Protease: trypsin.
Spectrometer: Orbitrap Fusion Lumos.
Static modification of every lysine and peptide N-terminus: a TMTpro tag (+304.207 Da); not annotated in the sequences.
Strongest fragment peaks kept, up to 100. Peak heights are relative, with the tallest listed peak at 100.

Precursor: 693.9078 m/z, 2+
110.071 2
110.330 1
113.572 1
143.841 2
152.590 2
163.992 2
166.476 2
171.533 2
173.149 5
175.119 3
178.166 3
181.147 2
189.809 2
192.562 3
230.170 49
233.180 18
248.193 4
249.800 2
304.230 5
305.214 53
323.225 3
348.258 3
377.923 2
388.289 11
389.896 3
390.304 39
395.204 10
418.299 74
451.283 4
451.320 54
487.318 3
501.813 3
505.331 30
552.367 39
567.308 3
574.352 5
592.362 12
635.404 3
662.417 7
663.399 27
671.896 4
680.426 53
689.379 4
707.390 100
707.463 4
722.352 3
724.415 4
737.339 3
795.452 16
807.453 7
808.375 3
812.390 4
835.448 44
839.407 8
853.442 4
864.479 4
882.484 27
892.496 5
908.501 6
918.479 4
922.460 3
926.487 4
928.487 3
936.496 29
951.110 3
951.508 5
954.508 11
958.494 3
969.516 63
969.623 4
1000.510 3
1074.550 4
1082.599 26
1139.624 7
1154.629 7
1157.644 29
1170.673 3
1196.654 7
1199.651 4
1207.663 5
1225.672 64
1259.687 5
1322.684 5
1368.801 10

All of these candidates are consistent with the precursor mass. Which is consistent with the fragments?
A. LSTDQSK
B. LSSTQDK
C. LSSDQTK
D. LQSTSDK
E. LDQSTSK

C, that is, LSSDQTK. Count of matched b and y ions: 6 for A, 8 for B, 12 for C, 4 for D and 4 for E.

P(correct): 99%
Interpreted peaks:
m/z 707.390: b4
m/z 418.299: b1
m/z 969.516: y6
m/z 451.320: y1
m/z 305.214: tag ion
m/z 680.426: y3
m/z 835.448: b5
m/z 552.367: y2
m/z 390.304: a1
m/z 505.331: b2
m/z 936.496: b6
m/z 882.484: y5
m/z 663.399: y3-NH3
m/z 795.452: y4
m/z 592.362: b3
m/z 807.453: a5
m/z 662.417: y3-H2O
m/z 908.501: a6
m/z 574.352: b3-H2O
m/z 951.508: y6-H2O
m/z 918.479: b6-H2O
m/z 689.379: b4-H2O
m/z 864.479: y5-H2O
m/z 487.318: b2-H2O